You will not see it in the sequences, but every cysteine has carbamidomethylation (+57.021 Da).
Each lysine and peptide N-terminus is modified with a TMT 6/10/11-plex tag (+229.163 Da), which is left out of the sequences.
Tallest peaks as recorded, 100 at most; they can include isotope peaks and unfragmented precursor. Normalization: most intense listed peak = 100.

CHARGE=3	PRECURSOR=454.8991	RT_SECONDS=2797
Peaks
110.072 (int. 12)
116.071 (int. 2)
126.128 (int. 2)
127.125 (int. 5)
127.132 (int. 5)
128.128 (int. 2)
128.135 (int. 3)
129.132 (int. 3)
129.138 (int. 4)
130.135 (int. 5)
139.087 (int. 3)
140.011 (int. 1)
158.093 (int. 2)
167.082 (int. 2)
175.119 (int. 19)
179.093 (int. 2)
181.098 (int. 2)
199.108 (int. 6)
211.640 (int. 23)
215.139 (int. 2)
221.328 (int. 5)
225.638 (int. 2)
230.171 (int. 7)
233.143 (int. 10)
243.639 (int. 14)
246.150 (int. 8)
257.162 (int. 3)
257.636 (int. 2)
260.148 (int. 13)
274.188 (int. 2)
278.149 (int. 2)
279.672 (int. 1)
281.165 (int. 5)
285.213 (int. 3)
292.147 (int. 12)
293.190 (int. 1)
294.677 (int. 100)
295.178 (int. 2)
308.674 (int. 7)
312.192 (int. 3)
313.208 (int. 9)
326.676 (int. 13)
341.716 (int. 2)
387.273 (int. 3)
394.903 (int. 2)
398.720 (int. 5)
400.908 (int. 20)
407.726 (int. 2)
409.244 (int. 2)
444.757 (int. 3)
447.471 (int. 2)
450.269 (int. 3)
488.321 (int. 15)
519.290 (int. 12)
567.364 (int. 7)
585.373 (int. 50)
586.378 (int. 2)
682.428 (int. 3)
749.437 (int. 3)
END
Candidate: M[Oxidation]HS[Phospho]PPTIVR (confident)
Monoisotopic mass: 1361.6730 Da; Precursor error: +1.8 ppm; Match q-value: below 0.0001; From protein: Microtubule-associated serine/threonine-protein kinase 4 (Mast4, Q811L6); Location: 1415-1423; Taxon: Mus musculus; Measured neutral mass: 1361.675 Da; Residues the ladder does not order: M1-H2
Fragment assignments:
  110.072 imm(H)
  126.128 reporter ion
  127.125 reporter ion
  127.132 reporter ion
  128.128 reporter ion
  128.135 reporter ion
  129.132 reporter ion
  129.138 reporter ion
  130.135 reporter ion
  158.093 y1-NH3
  175.119 y1
  230.171 tag ion
  257.162 y2-NH3
  257.636 b2 2+
  274.188 y2
  292.147 b3-H3PO4 2+
  293.190 y5 2+
  312.192 int PTI
  341.716 y6 2+
  387.273 y3
  409.244 int PPTI
  444.757 y8-H3PO4 2+
  450.269 b2-CH4SO
  488.321 y4
  567.364 y5-H2O
  585.373 y5
  586.378 y5 isotope
  682.428 y6

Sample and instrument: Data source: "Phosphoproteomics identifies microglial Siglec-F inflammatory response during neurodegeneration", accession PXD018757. The sample derives from Mus musculus. Experimental condition: method: TMT labelled, phosphopeptide enrichment, LC-MS/MS. The digestion used trypsin. Tandem mass spectra were obtained by HCD.